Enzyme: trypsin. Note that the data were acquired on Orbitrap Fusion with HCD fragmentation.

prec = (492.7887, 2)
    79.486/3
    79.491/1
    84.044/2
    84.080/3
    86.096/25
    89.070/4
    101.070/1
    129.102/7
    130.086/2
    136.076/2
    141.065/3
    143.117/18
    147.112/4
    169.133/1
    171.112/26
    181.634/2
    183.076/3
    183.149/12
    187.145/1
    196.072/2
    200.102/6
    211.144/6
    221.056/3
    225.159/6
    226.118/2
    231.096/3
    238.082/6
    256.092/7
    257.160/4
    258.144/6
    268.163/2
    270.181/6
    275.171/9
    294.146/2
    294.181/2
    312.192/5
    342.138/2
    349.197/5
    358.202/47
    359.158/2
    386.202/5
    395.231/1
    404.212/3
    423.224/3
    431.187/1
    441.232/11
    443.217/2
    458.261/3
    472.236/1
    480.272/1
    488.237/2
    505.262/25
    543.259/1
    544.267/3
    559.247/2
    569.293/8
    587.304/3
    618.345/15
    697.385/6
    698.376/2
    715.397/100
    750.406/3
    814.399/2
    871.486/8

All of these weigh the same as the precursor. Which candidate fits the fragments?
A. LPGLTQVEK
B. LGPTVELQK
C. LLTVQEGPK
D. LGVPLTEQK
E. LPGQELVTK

It is D, LGVPLTEQK. The matched b and y ions number 4 for A, 5 for B, 2 for C, 10 for D and 4 for E.

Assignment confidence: 99%
Peak identities: 147.112 (y1+), 275.171 (y2+), 404.212 (y3+), 505.262 (y4+), 618.345 (y5+), 715.397 (y6+), 358.202 (y6++), 871.486 (y8+), 171.112 (b2+), 270.181 (b3+), 129.102 (y1-H2O+), 130.086 (y1-NH3+), 257.160 (y2-H2O+), 258.144 (y2-NH3+), 386.202 (y3-H2O+), 488.237 (y4-NH3+), 697.385 (y6-H2O+), 698.376 (y6-NH3+), 349.197 (y6-H2O++), 143.117 (a2+), 183.149 (internal-PL-CO), 211.144 (internal-PL), 231.096 (internal-TE), 294.181 (internal-PLT-H2O), 312.192 (internal-PLT), 359.158 (internal-TEQ), 441.232 (internal-PLTE), 472.236 (internal-LTEQ), 569.293 (internal-PLTEQ), 84.044 (Imm-E-H2O), 84.080 (Imm-K-NH3), 86.096 (Imm-L/I), 101.070 (Imm-Q)